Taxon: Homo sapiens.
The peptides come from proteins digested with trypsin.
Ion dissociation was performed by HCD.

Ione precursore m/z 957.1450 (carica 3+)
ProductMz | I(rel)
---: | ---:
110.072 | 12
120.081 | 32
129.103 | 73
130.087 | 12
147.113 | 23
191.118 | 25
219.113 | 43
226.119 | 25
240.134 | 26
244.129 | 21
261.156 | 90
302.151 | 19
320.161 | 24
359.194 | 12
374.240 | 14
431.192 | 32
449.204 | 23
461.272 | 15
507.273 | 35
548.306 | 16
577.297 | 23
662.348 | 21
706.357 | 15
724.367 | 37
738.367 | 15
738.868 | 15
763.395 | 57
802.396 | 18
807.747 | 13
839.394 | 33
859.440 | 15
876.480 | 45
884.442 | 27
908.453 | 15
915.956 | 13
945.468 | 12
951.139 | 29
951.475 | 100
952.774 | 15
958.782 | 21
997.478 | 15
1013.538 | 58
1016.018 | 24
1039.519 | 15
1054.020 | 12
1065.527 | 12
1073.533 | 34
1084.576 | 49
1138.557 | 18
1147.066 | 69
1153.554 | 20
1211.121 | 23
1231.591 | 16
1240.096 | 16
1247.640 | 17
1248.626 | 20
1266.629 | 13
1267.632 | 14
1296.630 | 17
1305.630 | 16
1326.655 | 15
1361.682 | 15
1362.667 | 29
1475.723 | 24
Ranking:
- FATEKFDLSNLQNNYAHLTNSSINK | secure, 99%
Calculated monoisotopic mass: 2868.4042 Da
Mass error: +3.1 ppm
Taxon: Homo sapiens
Observed mass: 2868.413 Da
Peak identities: immonium H 110.07, immonium F 120.08, y1-H2O 129.10, y1-NH3 130.09, y1 147.11, a2 191.12, b2 219.11, y2-NH3 244.13, y2 261.16, b3-H2O 302.15, b3 320.16, TEK internal 359.19, y3 374.24, b4-H2O 431.19, b4 449.20, y4 461.27, y9^2 507.27, y5 548.31, b5 577.30, y6 662.35, b6-H2O 706.36, b6 724.37, y13^2 738.37, y13^2 iso1 738.87, y7 763.40, y14^2 802.40, b7 839.39, y8 876.48, y23^3 884.44, y16^2 915.96, prec-H2O^3 951.14, prec-NH3^3 951.48, b17^2 997.48, y9 1013.54, y18^2 1016.02, b9 1039.52, b18^2 1054.02, y19^2 1073.53, y10 1084.58, y20-NH3^2 1138.56, y20^2 1147.07, b10 1153.55, y21^2 1211.12, y11 1247.64, b11-H2O 1248.63, b11 1266.63, b11 iso1 1267.63, b23-NH3^2 1296.63, y12 1361.68, y13 1475.72